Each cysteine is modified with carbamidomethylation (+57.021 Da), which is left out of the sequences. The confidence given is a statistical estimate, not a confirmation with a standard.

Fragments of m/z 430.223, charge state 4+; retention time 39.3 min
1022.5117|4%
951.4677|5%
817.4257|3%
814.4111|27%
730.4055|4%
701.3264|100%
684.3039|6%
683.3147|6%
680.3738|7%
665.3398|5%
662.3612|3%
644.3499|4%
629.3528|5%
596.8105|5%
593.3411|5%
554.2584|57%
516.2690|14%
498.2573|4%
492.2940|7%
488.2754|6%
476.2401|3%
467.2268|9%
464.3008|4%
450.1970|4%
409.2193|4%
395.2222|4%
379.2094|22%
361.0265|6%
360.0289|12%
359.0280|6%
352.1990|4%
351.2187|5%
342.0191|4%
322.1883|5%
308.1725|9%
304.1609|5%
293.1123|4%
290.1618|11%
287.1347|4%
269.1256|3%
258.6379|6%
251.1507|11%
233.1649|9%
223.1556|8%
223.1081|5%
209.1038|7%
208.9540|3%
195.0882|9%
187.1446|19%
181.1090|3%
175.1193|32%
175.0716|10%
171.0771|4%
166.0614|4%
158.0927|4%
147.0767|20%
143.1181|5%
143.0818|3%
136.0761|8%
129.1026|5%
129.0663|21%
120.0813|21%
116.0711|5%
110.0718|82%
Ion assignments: y1 +R 175.12 | y2 +E 304.16 | y3 +Y 467.23 | y4 +S 554.26 | y5 +F 701.33 | y6 +I 814.41 | y7 +H 951.47 | y7++ 476.24 | y8 +A 1022.51 | y10++ +GL 596.81 | y11++ +H 665.34 | b2 +SS 175.07 | y1-NH3 158.09 | y2-NH3 287.13 | y3-NH3 450.20 | y5-H2O 683.31 | y5-NH3 684.30 | a2 147.08 | internal AH-CO 181.11 | internal HG 195.09 | internal AH 209.10 | internal LH-CO 223.16 | internal LH 251.15 | internal YE 293.11 | internal LHG 308.17 | internal LAH 322.19 | internal TLH 352.20 | internal HGLA 379.21 | internal TLHG 409.22 | imm(H) 110.07 | imm(F) 120.08 | imm(Y) 136.08
Peptide: SSTLHGLAHIFSYER
ID confidence: near certain
Other possibilities: none
Calculated monoisotopic mass: 1716.8584 Da; Matched intensity: 71%; From protein: Acid-sensing ion channel 1 (ASIC1, P78348); Protein positions: 24-38; Organism: Homo sapiens; Neutral mass: 1716.863 Da

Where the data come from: In terms of species, the sample is from Homo sapiens. The spectra were recorded with HCD fragmentation.